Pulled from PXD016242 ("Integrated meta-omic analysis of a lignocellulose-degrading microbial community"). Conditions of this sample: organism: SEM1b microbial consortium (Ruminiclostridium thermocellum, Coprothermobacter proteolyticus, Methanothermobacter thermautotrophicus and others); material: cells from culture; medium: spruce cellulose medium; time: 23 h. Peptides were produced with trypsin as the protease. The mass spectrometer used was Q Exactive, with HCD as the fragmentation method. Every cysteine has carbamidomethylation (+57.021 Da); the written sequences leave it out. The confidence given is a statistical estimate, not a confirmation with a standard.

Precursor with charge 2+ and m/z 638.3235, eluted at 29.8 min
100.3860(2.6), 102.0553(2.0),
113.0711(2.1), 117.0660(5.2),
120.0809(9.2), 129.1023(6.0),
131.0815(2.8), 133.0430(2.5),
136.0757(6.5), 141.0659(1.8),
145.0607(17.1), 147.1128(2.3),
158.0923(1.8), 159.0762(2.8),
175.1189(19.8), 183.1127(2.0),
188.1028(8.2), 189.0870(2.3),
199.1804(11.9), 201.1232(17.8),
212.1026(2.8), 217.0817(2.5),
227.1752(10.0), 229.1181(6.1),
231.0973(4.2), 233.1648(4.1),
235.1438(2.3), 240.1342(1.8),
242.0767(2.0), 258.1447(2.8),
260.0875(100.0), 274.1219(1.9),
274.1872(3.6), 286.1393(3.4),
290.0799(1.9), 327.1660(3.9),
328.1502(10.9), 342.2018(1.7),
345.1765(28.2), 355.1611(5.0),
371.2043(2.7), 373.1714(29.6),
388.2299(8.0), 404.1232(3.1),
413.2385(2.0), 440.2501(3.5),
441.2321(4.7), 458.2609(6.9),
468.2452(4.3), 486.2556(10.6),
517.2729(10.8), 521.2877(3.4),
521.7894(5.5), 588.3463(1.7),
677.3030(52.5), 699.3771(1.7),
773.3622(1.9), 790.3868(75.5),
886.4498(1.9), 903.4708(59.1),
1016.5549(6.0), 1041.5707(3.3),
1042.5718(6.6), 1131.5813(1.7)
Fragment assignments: 260.0875 b3; 790.3868 y6; 903.4708 y7; 677.3030 y5; 373.1714 b4; 345.1765 a4; 175.1189 y1; 201.1232 internal-DI-CO; 145.0607 b2; 199.1804 internal-IL-CO; 517.2729 y4; 486.2556 b5; 227.1752 internal-IL; 388.2299 y3; 458.2609 a5; 229.1181 internal-DI; 1016.5549 y8; 117.0660 a2; 355.1611 b4-H2O; 468.2452 b5-H2O; 274.1872 y2; 286.1393 internal-GDI; 404.1232 internal-CEN; 371.2043 y3-NH3; 133.0430 imm. C(cam); 102.0553 imm. E; 242.0767 b3-H2O; 274.1219 internal-LC; 290.0799 internal-CE; 773.3622 y6-NH3; 886.4498 y7-NH3; 158.0923 y1-NH3; 342.2018 internal-DIL; 1131.5813 y9
Candidate: SGDILLCENVR - 99%
Mods: only the fixed ones; Chemical formula: C52H90N16O19S; Theoretical neutral mass: 1274.6289 Da; Error: +2.8 ppm; Bonds covered: 9 of 10; Protein: Phosphoglycerate kinase (pgk, B5Y8I0); Species: Coprothermobacter proteolyticus